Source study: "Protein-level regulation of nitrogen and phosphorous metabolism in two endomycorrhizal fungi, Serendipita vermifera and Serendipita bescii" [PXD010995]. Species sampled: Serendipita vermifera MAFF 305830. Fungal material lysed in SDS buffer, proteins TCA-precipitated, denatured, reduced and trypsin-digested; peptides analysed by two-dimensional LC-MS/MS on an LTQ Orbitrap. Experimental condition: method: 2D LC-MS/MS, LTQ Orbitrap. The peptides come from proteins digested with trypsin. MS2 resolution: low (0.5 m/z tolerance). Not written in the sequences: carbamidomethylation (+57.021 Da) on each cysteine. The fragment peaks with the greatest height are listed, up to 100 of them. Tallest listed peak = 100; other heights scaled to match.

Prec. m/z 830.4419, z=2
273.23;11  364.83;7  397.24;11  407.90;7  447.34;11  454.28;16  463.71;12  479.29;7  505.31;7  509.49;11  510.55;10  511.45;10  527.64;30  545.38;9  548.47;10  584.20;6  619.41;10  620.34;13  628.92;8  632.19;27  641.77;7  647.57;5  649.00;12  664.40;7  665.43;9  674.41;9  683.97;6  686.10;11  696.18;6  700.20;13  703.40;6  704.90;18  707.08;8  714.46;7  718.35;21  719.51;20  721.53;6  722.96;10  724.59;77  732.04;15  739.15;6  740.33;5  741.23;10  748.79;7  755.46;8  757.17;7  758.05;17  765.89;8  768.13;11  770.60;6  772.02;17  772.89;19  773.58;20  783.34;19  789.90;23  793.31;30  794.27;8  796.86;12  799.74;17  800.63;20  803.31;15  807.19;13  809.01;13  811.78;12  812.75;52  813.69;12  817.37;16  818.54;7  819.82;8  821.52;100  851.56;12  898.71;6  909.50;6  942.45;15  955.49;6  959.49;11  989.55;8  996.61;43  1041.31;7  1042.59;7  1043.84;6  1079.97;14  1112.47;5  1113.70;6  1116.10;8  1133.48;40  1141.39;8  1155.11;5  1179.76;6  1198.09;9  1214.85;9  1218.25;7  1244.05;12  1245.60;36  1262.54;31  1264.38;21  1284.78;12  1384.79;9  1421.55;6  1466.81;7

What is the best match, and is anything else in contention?
IVGKEHYDVATATQK
Estimated probability: 0.99
Alternative assignments: nothing close

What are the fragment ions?
447.34 = y4; 619.41 = y6; 664.40 = b6; 718.35 = y7; 724.59 = y13(2+); 821.52 = precursor-H2O(2+); 942.45 = b8; 996.61 = y9; 1112.47 = b10; 1133.48 = y10; 1262.54 = y11

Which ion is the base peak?
mz=821.52; ion=precursor-H2O(2+); description=the whole peptide after loss of water

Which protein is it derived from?
ATP synthase subunit beta (M408DRAFT_19768, A0A0C2X5T8), residues 915 to 929.

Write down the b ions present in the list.
b6, b8 and b10.

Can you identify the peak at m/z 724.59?
It is y13(2+) at m/z 724.59: the last 13 residues (GKEHYDVATATQK), charge 2+.